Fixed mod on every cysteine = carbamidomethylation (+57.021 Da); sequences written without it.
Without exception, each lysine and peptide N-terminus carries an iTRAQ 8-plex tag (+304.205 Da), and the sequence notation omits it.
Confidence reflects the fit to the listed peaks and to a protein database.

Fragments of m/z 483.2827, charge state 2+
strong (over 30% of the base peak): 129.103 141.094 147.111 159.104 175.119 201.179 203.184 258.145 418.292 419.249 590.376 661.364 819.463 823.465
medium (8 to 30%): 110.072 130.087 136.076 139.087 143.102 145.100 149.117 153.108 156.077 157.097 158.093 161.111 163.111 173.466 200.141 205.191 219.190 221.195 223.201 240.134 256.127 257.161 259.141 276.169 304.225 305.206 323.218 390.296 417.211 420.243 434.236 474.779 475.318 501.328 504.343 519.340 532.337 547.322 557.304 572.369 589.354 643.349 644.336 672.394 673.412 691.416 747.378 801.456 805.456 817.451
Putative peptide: LGGGTTR (99%)
Formula: C33[13C]7H72N13[15N]O13
Monoisotopic mass: 964.5608 Da
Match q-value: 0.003
Precursor neutral mass: 964.551 Da
Residues the ladder does not order: none
Peak annotations:
| m/z | ion |
|---|---|
| 175.119 | y1 |
| 418.292 | b1 |
| 434.236 | y4 |
| 259.141 | y2-NH3 |
| 158.093 | y1-NH3 |
| 589.354 | b4 |
| 532.337 | b3 |
| 390.296 | a1 |
| 474.779 | precursor-NH3(2+) |
| 417.211 | y4-NH3 |
| 504.343 | a3 |
| 672.394 | b5-H2O |
| 276.169 | y2 |
| 475.318 | b2 |

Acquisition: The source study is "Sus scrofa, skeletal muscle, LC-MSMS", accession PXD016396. The sample comes from Sus scrofa domesticus. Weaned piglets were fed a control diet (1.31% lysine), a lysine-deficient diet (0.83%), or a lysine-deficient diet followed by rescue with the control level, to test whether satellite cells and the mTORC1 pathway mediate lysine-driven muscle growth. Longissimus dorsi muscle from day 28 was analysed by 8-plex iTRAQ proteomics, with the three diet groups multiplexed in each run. The sample: run type: fraction series; strain: Duroc x Landrace x Large White crossbred; material: longissimus dorsi skeletal muscle; multiplexed diets: control (1.31% lysine), lysine deficiency (0.83% lysine), lysine rescue, pooled reference; fraction: 14. Protease for the digest: trypsin. The mass spectrometer used was Orbitrap Fusion, with HCD as the fragmentation method.